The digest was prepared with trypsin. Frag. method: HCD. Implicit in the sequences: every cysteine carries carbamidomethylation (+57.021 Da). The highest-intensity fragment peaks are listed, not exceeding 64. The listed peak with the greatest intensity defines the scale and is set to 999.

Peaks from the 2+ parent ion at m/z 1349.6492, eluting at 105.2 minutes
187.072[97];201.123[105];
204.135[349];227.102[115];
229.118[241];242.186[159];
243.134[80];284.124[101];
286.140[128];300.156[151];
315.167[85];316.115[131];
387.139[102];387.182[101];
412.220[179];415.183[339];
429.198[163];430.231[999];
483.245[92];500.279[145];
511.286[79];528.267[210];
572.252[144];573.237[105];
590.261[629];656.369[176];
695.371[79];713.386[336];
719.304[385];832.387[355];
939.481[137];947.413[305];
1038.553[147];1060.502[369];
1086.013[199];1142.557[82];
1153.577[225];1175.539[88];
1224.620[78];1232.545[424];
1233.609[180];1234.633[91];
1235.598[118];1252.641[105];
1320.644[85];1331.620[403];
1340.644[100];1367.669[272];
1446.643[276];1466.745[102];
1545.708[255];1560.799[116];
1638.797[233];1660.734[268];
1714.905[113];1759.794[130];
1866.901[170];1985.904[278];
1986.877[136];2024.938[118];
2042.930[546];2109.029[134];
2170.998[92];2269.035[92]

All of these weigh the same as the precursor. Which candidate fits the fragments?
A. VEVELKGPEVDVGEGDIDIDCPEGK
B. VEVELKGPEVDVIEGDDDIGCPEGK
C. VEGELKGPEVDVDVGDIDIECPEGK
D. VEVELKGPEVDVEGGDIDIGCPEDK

Answer: C

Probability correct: 0.99
Fragment matches: y4 = 430.23 | y5 = 590.26 | y19 = 2042.93 | y11 = 1232.55 | y12 = 1331.62 | y6 = 719.30 | y9 = 1060.50 | y7 = 832.39 | y2 = 204.14 | b4 = 415.18 | b7 = 713.39 | y8 = 947.41 | y18 = 1985.90 | y13 = 1446.64 | b13 = 1367.67 | y15 = 1660.73 | y14 = 1545.71 | b2 = 229.12 | b16 = 1638.80 | b11 = 1153.58 | b5 = 528.27 | y20++ = 1086.01 | y4-H2O = 412.22 | b6 = 656.37 | b18 = 1866.90 | internal EGEL = 429.20 | internal LK = 242.19 | internal GEL = 300.16 | b10 = 1038.55 | y5-H2O = 572.25 | b9 = 939.48 | b20 = 2109.03 | internal EGE = 316.12 | y16 = 1759.79 | b3 = 286.14 | y19-H2O = 2024.94 | y23++ = 1235.60 | internal PE = 227.10 | b12 = 1252.64 | a2 = 201.12 | y5-NH3 = 573.24 | b14 = 1466.75 | internal GPE = 284.12 | precursor-H2O++ = 1340.64 | internal EG = 187.07 | b21 = 2269.04 | y20 = 2171.00 | b12-H2O = 1234.63 | y10 = 1175.54 | y3-H2O = 315.17 | y21++ = 1142.56 | internal EL = 243.13 | b7-H2O = 695.37